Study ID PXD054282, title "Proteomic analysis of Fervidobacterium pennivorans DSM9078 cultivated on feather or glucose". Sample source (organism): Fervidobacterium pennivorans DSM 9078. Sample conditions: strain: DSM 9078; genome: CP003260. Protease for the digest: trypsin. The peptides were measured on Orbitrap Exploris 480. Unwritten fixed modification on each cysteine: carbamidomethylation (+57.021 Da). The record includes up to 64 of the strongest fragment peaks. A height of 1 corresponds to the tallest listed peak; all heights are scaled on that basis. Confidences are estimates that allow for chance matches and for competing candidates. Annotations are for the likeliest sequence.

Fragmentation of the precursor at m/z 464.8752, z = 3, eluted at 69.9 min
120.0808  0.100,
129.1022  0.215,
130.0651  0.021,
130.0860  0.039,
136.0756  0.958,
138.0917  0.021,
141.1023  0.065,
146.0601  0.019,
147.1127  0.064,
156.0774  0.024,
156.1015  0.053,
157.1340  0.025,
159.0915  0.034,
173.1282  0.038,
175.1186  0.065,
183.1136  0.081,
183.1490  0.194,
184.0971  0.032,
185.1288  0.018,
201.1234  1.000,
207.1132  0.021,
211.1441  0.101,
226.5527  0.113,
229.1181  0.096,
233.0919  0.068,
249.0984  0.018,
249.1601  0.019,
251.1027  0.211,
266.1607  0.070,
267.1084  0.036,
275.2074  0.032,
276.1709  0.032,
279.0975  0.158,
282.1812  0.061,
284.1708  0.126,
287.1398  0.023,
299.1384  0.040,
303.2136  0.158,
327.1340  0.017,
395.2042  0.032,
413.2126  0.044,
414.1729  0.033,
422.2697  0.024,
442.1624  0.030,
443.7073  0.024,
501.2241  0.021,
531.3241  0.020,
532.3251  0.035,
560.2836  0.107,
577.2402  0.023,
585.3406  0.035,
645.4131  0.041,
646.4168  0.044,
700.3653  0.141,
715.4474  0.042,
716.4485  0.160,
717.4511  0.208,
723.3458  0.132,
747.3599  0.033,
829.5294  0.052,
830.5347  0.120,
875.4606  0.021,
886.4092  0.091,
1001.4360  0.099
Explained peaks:
147.1127 y1
284.1708 y2
413.2126 y3
207.1132 y3++
560.2836 y4
723.3458 y5
886.4092 y6
443.7073 y6++
1001.4360 y7
501.2241 y7++
229.1181 b2
129.1022 y1-H2O
130.0860 y1-NH3
266.1607 y2-H2O
395.2042 y3-H2O
201.1234 a2
249.0984 int. EH-H2O
251.1027 int. YD-CO
267.1084 int. EH
279.0975 int. YD
299.1384 int. YY-CO
327.1340 int. YY
442.1624 int. YDY
577.2402 int. YFEH
120.0808 Imm-F
136.0756 Imm-Y
Sequences that fit: {"DLYDYYFEHK": "high"}
PTMs: none | Calculated mass: 1391.6034 Da | Mass error: +0.3 ppm | Share of listed intensity explained: 62% | Backbone bonds with an ion: 8 of 9 | From protein: Pyruvate synthase subunit PorA (Ferpe_1201, H9UCP6) | Position in protein: 213-222 | Taxon: Fervidobacterium pennivorans | Measured neutral mass: 1391.604 Da | Specificity: one end was not made by the enzyme | Residues whose order the peaks leave open: D1-L2